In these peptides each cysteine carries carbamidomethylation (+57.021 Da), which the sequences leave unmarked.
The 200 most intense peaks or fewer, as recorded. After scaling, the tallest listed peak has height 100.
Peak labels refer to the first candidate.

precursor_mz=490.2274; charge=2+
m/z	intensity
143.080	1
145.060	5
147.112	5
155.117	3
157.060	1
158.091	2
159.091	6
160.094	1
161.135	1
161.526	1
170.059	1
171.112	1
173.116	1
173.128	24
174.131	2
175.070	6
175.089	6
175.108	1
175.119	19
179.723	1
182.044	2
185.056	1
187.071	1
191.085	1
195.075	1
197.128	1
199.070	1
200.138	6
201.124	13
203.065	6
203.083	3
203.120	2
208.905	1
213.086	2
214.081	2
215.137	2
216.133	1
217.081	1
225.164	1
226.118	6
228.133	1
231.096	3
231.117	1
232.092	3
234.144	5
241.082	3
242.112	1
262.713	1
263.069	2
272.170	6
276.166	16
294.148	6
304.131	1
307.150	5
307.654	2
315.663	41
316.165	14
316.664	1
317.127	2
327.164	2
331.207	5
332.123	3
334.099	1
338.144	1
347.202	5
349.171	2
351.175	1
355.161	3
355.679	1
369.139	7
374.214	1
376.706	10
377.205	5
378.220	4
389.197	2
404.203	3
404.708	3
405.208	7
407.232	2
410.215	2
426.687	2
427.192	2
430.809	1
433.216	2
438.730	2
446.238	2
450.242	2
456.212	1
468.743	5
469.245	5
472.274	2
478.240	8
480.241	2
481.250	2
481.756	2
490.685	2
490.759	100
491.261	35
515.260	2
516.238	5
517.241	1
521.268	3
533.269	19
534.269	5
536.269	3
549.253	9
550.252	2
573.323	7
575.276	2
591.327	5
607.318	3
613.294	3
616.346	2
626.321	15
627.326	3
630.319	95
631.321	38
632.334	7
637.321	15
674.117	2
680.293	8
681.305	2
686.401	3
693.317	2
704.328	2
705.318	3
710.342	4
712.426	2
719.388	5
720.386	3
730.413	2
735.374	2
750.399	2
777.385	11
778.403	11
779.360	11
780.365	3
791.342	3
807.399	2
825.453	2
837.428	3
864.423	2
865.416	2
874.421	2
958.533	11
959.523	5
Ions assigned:
- 630.319: y5
- 315.663: y5^2
- 631.321: y5 M+1
- 175.119: y1
- 533.269: y4
- 276.166: y2
- 316.165: y5^2 M+1
- 777.385: y6
- 405.208: y3
- 226.118: int. PQ
- 175.070: a2
- 203.065: b2
- 307.150: y5-NH3^2
- 516.238: y4-NH3
- 534.269: y4 M+1
- 355.161: int. PQE
- 332.123: b3-H2O
- 613.294: y5-NH3
- 231.096: int. ET
- 389.197: y6^2
- 864.423: y7
- 307.654: y5-NH3^2 M+1
- 158.091: y1-NH3
- 213.086: int. ET-H2O
- 515.260: y4-H2O
- 185.056: b2-H2O
- 517.241: y4-NH3 M+1
- 316.664: y5^2 M+2
Ranked matches:
- DSFPQETR (0.99)
Calculated monoisotopic mass: 978.4407 Da | Mass error: -0.4 ppm | Backbone bonds with an ion: 7 of 7 | Taxon: Bdellovibrio bacteriovorus | Neutral mass: 978.440 Da

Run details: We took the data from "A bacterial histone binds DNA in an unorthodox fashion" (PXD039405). Recorded for this sample: organism: Bdellovibrio bacteriovorus; material: cells; extract: whole cell extract; method: Q Exactive, HCD, 120 min gradient. Digestion of the proteins employed trypsin. Frag. method: HCD.